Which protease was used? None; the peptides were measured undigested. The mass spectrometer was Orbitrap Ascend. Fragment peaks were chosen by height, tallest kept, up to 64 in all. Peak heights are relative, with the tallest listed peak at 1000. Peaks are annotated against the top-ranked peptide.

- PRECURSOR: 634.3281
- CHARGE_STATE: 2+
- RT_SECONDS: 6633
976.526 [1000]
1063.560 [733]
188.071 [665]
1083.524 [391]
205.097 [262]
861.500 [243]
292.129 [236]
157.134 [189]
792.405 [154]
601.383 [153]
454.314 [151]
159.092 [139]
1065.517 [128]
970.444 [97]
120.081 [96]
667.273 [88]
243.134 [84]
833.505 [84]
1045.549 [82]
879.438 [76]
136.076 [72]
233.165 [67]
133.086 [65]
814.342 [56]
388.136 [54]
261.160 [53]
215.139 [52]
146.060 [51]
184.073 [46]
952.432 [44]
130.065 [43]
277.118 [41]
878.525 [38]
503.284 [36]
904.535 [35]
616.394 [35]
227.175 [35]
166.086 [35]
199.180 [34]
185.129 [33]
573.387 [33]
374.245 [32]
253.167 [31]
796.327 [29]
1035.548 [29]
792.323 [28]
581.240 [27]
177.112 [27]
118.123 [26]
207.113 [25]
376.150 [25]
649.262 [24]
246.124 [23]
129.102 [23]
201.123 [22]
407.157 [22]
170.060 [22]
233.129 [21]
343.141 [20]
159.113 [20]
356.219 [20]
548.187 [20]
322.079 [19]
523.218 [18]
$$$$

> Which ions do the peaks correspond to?
205.10 -> y1 +W, 292.13 -> y2 +S, 407.16 -> y3 +D, 667.27 -> y5 +PY, 814.34 -> y6 +F, 970.44 -> y7 +R, 1083.52 -> y8 +L, 185.13 -> b2 +AI, 454.31 -> b4 +LR, 601.38 -> b5 +F, 861.50 -> b7 +PY, 976.53 -> b8 +D, 1063.56 -> b9 +S, 649.26 -> y5-H2O, 796.33 -> y6-H2O, 952.43 -> y7-H2O, 1065.52 -> y8-H2O, 1045.55 -> b9-H2O, 157.13 -> a2, 573.39 -> a5, 833.51 -> a7, 199.18 -> internal IL-CO, 227.18 -> internal IL, 376.15 -> internal PYD, 523.22 -> internal FPYD, 120.08 -> imm(F), 136.08 -> imm(Y), 159.09 -> imm(W)

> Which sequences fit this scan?
AILRFPYDSW (prob. 0.99)